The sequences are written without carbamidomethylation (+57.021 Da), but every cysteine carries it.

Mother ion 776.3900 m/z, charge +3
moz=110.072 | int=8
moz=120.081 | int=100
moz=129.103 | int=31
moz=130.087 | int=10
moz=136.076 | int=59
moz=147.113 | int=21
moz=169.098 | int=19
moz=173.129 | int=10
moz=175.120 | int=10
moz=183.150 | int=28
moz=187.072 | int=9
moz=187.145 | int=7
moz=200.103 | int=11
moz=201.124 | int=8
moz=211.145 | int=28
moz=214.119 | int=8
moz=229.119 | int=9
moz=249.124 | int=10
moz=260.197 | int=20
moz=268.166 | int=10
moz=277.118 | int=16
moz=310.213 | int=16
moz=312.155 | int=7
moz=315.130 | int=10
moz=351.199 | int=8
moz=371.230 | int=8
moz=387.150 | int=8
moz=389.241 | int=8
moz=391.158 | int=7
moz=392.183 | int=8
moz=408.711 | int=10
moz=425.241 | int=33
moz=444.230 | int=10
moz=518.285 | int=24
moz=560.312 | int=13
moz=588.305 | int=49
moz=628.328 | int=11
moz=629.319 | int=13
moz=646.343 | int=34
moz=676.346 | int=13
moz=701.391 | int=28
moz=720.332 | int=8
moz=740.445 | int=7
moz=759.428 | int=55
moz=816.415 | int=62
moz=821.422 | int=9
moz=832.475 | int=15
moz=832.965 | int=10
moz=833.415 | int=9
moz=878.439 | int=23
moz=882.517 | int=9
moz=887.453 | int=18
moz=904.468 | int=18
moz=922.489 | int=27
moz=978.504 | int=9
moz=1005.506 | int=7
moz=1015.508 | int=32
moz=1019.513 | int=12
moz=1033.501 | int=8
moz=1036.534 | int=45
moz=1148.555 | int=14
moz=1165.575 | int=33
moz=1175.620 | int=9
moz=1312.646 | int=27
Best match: PIVDYIDAQFENYLQEELK
Match confidence: 99%
Mods: none; Monoisotopic mass: 2326.1369 Da; Share of listed intensity explained: 78%; Observed mass: 2326.148 Da
Fragment assignments:
m/z 147.113: y1
m/z 260.197: y2
m/z 389.241: y3
m/z 518.285: y4
m/z 646.343: y5
m/z 759.428: y6
m/z 922.489: y7
m/z 1036.534: y8
m/z 1165.575: y9
m/z 1312.646: y10
m/z 211.145: b2
m/z 310.213: b3
m/z 425.241: b4
m/z 588.305: b5
m/z 701.391: b6
m/z 816.415: b7
m/z 887.453: b8
m/z 1015.508: b9
m/z 129.103: y1-H2O
m/z 130.087: y1-NH3
m/z 371.230: y3-H2O
m/z 628.328: y5-H2O
m/z 629.319: y5-NH3
m/z 1019.513: y8-NH3
m/z 1148.555: y9-NH3
m/z 183.150: a2
m/z 560.312: a5
m/z 187.072: DA internal
m/z 200.103: AQ internal
m/z 201.124: ID-CO internal
m/z 229.119: ID internal
m/z 249.124: FE-CO internal
m/z 277.118: FE internal
m/z 315.130: DAQ internal
m/z 387.150: QEE internal
m/z 392.183: DYI internal
m/z 120.081: imm. F
m/z 136.076: imm. Y

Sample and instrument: The sample was taken from Homo sapiens. Digestion: trypsin. Peptide fragmentation: HCD.